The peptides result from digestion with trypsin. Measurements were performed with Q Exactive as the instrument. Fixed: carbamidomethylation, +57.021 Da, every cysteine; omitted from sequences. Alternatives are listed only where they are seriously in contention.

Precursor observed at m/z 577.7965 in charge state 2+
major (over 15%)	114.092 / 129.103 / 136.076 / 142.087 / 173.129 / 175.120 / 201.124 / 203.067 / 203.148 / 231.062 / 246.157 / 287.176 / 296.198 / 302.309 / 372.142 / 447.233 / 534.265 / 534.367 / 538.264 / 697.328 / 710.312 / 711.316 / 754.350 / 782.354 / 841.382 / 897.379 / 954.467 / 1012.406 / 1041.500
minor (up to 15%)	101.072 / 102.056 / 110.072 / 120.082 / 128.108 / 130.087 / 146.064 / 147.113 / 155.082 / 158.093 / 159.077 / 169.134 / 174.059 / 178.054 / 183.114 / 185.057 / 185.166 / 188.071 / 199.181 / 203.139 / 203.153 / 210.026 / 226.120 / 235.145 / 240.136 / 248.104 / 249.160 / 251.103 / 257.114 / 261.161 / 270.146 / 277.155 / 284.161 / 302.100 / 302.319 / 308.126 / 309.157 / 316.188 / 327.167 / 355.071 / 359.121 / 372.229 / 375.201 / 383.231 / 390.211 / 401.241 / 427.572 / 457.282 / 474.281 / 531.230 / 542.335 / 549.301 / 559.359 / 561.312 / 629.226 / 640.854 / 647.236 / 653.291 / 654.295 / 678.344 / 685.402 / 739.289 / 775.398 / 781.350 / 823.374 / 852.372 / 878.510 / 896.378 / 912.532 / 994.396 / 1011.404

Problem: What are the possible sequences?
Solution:
* LSLSGYSGSAGR - near certain

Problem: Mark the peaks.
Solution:
841.382	y_9
754.350	y_8
201.124	b_2
173.129	a_2
534.265	y_6
136.076	imm(Y)
954.467	y_10
175.120	y_1
1041.500	y_11
296.198	b_3-H2O
697.328	y_7
447.233	y_5
183.114	b_2-H2O
401.241	b_4
390.211	y_4
383.231	b_4-H2O
308.126	internal-SGY
823.374	y_9-H2O
158.093	y_1-NH3